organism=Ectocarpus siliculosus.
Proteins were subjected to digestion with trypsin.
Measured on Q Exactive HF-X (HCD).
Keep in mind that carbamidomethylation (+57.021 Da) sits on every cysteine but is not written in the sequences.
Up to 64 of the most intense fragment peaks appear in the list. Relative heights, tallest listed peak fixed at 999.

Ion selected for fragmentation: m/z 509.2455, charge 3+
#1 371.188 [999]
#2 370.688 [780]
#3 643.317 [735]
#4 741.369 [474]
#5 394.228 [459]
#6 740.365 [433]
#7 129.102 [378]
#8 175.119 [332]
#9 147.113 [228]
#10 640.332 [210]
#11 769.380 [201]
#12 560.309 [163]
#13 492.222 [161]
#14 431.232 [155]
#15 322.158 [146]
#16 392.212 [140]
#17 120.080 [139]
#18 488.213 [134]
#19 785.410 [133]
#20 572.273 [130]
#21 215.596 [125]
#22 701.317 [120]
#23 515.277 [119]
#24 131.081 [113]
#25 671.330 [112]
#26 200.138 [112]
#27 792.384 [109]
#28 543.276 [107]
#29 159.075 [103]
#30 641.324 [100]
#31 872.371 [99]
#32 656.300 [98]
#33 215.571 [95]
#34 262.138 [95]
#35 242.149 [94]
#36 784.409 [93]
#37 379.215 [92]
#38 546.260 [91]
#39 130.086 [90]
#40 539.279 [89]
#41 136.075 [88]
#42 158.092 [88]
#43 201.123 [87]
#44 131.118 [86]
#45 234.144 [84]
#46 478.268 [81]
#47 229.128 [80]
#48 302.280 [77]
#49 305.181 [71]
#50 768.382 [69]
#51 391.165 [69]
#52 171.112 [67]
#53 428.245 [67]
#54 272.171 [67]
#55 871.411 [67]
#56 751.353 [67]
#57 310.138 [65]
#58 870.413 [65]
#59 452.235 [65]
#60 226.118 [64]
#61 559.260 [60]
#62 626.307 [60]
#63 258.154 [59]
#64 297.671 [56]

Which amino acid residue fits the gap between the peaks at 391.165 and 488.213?
Between the peaks lies a gap of 97.048, matching proline (P), for which the residue mass is 97.053.

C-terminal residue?
Lysine, K.

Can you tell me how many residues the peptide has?
Residues: 14.

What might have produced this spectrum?
1. M(ox)KDPPATETFSGTK | 99%

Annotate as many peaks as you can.
- F immonium, 120.080
- y1-H2O, 129.102
- y1-NH3, 130.086
- y1, 147.113
- y3, 305.181
- b3, 391.165
- y4, 392.212
- b4, 488.213
- y5, 539.279
- y6, 640.332
- b6, 656.300
- y7-H2O, 751.353
- y7, 769.380
- y8, 870.413
- y8 13C, 871.411

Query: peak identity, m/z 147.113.
Peak at m/z 147.113, assigned y1: the last residue (K), charge 1+.

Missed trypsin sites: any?
Missed cleavage count: 1; located after K2.